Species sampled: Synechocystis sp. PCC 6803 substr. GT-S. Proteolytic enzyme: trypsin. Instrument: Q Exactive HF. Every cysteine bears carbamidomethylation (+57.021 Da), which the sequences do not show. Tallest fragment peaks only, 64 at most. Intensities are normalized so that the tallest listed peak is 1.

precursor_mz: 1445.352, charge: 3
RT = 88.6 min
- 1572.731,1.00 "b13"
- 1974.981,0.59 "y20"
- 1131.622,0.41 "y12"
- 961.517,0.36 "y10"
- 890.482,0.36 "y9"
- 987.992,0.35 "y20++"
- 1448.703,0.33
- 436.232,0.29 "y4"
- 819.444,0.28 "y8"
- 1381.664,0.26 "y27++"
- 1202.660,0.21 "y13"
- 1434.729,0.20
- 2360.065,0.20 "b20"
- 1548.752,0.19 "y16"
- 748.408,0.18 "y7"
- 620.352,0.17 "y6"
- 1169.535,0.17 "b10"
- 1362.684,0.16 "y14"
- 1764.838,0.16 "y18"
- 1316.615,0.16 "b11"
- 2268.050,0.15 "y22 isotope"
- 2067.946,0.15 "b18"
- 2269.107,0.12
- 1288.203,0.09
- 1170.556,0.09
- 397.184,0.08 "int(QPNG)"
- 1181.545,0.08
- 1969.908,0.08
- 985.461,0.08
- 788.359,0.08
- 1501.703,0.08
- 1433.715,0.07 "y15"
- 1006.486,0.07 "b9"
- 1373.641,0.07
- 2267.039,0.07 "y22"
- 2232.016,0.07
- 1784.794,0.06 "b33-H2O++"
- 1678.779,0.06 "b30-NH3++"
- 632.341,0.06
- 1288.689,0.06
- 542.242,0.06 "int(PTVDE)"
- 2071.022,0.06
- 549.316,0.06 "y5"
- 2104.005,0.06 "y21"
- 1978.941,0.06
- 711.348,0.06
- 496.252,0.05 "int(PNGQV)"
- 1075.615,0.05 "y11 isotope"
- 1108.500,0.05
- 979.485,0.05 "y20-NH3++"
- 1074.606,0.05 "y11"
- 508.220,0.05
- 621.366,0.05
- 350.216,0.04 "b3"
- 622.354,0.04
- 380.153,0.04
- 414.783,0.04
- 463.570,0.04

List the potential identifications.
IVHPTVDEDYFQQPNGQVYEPLSEDACAGLAAAQALFGGR (high)

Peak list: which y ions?
y4, y5, y6, y7, y8, y9, y10, y11, y12, y13, y14, y15, y16, y18, y20, y21, y22 and y27.